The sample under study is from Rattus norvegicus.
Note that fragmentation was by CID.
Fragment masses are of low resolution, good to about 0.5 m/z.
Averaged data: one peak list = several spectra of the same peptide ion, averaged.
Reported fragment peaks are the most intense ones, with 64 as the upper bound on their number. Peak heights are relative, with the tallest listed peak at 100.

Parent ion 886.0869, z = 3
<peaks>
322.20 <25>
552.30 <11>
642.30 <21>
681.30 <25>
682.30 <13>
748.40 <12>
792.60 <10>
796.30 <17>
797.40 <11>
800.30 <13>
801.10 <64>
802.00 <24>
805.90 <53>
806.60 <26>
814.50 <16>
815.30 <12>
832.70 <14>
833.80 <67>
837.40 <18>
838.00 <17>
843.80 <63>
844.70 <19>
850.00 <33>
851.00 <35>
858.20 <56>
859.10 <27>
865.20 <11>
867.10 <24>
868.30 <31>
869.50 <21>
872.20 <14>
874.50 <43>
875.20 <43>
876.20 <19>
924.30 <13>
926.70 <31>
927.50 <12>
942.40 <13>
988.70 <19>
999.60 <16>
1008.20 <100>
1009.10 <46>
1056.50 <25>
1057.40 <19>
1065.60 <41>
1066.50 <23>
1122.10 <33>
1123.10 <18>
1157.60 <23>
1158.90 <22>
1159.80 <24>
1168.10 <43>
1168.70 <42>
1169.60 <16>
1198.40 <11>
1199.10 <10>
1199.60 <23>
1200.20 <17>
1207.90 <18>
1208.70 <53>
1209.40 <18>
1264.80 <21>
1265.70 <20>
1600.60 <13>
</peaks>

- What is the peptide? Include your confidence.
  KLTALDYHNPTGFNC(cam)KDETEFR
ID confidence: 99%

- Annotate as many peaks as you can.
  322.20 y2+ | 552.30 y4+ | 681.30 y5+ | 796.30 y6+ | 924.30 y7+ | 1198.40 y9+ | 1600.60 y13+ | 801.10 y13++ | 858.20 y14++ | 926.70 y15++ | 1008.20 y16++ | 1065.60 y17++ | 1122.10 y18++ | 748.40 y18+++ | 1157.60 y19++ | 1207.90 y20++ | 805.90 y20+++ | 1264.80 y21++ | 843.80 y21+++ | 642.30 b6+ | 942.40 b8+ | 1056.50 b9+ | 867.10 b15++ | 988.70 b17++ | 1168.10 b20++ | 1199.10 y20-H2O++ | 682.30 y5+ isotope | 797.40 y6+ isotope | 1057.40 b9+ isotope

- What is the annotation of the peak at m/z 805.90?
  That peak, m/z 805.90, is y20+++: the last 20 residues (TALDYHNPTGFNCKDETEFR), charge 3+.

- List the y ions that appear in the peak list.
  y2, y4, y5, y6, y7, y9, y13, y14, y15, y16, y17, y18, y19, y20 and y21.